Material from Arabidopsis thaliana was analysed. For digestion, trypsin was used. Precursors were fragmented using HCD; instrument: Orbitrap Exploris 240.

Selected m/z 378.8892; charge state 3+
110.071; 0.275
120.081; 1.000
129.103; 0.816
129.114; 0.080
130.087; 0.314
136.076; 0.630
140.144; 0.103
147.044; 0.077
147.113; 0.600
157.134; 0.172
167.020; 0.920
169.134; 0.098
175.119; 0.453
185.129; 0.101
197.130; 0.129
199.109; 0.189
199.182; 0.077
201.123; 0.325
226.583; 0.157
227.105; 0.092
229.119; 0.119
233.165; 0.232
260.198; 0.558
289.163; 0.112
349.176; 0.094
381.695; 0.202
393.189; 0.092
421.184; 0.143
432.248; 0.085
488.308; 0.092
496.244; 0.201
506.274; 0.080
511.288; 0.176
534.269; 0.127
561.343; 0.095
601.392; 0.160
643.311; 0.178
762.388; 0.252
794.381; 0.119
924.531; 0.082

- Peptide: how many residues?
  Number of residues: 10.

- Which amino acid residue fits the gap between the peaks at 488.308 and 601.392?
  Here the gap is 113.084, a match for leucine or isoleucine (L/I) with its residue mass of 113.084.

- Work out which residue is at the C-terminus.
  The residue is lysine (K).

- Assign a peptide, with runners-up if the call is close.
  1) IPEGHILDLK: 0.99

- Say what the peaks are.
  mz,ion
147.113,y1
260.198,y2
488.308,y4
601.392,y5
511.288,y9 2+
534.269,b5
129.103,y1-H2O
130.087,y1-NH3
506.274,a5
421.184,internal PEGH
110.071,immonium H

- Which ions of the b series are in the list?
  b5.

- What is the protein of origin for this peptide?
  CYP706A6 (AXX17_At4g13850, A0A178V0L4), residues 517 to 526; number of other genes with the same peptide: 4.

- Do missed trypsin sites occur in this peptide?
  Zero missed sites.